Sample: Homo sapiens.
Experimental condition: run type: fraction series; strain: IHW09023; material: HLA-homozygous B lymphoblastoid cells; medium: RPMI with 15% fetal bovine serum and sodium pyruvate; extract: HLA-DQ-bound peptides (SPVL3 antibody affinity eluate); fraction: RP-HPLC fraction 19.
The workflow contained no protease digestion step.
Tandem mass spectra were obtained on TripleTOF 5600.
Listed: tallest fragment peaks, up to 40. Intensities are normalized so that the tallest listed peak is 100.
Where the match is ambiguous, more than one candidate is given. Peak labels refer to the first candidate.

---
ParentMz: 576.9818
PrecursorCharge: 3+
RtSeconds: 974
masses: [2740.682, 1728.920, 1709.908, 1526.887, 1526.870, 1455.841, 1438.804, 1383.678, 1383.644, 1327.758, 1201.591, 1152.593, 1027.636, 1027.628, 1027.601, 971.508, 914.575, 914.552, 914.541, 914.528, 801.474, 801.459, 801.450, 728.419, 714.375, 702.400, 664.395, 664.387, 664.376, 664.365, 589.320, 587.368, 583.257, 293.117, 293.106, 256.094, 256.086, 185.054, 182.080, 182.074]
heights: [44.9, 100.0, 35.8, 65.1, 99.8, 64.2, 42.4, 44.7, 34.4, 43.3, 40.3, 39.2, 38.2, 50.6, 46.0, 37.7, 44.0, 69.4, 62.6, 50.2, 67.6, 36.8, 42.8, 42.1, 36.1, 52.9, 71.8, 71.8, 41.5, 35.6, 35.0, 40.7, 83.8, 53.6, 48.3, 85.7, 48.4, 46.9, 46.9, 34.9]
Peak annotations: y(5) (587.368); y(6) (702.400); y(7) (801.459); y(8) (914.541); y(9) (1027.628); y(12) (1327.758); y(12)++ (664.387); y(13) (1455.841); y(13)++ (728.419); y(14) (1526.870); y(13)-NH3 (1438.804); b(2)-H2O (185.054); b(3)-H2O (256.094); parent (1728.920)
Best candidate: DSAQNSVIIVDKNGRL (almost certain)
Elemental formula: C72H125N23O26
Calculated monoisotopic mass: 1727.9166 Da
Precursor error: +4.0 ppm
Share of listed intensity explained: 40%
Cleavages seen: 8 of 15
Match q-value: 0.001
Taxon: Homo sapiens
Precursor neutral mass: 1727.924 Da
Order taken from the database: D1-S2, N5-V7, K12-L16